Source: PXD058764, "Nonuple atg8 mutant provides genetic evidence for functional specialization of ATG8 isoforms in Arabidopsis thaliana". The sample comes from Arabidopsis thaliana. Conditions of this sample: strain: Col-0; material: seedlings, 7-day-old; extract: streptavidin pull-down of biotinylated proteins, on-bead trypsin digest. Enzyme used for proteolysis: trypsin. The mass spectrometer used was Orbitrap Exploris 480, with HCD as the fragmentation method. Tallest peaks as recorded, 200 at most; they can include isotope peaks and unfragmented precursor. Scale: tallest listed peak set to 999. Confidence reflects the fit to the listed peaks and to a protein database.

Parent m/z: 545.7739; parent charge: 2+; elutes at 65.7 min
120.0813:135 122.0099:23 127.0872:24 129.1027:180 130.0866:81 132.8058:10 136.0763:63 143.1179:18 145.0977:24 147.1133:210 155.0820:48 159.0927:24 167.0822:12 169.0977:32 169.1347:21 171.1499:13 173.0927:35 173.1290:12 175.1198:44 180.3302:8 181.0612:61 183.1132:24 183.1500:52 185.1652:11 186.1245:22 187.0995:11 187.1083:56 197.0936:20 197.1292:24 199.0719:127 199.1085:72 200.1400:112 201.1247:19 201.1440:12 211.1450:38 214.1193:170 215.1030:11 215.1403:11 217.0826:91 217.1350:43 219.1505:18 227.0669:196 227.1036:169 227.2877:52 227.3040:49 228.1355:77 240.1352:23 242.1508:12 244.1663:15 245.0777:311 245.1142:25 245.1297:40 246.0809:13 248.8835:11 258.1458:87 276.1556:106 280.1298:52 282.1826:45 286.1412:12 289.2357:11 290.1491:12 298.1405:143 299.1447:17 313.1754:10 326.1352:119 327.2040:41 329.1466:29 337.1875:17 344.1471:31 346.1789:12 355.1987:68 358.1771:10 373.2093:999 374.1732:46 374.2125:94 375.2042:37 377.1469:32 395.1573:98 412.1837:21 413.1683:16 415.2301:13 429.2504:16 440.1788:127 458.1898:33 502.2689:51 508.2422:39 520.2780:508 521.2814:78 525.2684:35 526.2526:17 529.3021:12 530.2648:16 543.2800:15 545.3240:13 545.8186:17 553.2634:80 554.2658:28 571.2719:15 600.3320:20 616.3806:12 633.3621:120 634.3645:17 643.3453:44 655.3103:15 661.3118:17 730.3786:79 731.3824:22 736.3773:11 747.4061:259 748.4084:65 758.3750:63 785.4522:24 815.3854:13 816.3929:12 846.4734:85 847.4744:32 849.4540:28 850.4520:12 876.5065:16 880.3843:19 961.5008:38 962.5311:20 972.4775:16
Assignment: EDVNIFPEK
Estimated probability: 99%
Competing matches: nothing close
Mods: none; Formula: C49H75N11O17; Calculated mass: 1089.5342 Da; Mass error: -0.9 ppm; Explained intensity: 72%; Bond coverage: 8 of 8; Precursor neutral mass: 1089.533 Da
Interpreted peaks: imm(F) = 120.0813, y1-H2O+ = 129.1027, y1-NH3+ = 130.0866, y1+ = 147.1133, int. VN-CO = 186.1245, int. DV-CO = 187.1083, int. PE-CO = 199.1085, int. NI-CO = 200.1400, int. NI-CO iso1 = 201.1440, int. VN = 214.1193, int. DV = 215.1030, a2+ = 217.0826, int. FP-CO = 217.1350, b2-H2O+ = 227.0669, int. PE = 227.1036, int. NI = 228.1355, b2+ = 245.0777, int. FP = 245.1297, b2+ iso1 = 246.0809, y2-H2O+ = 258.1458, y2+ = 276.1556, b3-H2O+ = 326.1352, int. VNI = 327.2040, int. DVN = 329.1466, b3+ = 344.1471, y3-H2O+ = 355.1987, y3+ = 373.2093, int. FPE = 374.1732, y3+ iso1 = 374.2125, int. NIF = 375.2042, y7-NH3++ = 415.2301, b4-H2O+ = 440.1788, b4+ = 458.1898, y4-H2O+ = 502.2689, y4+ = 520.2780, y4+ iso1 = 521.2814, a5+ = 543.2800, b5-H2O+ = 553.2634, b5-H2O+ iso1 = 554.2658, b5+ = 571.2719, y5+ = 633.3621, y5+ iso1 = 634.3645, y6-NH3+ = 730.3786, y6-NH3+ iso1 = 731.3824, y6+ = 747.4061, y6+ iso1 = 748.4084, y7+ = 846.4734, y7+ iso1 = 847.4744, y8+ = 961.5008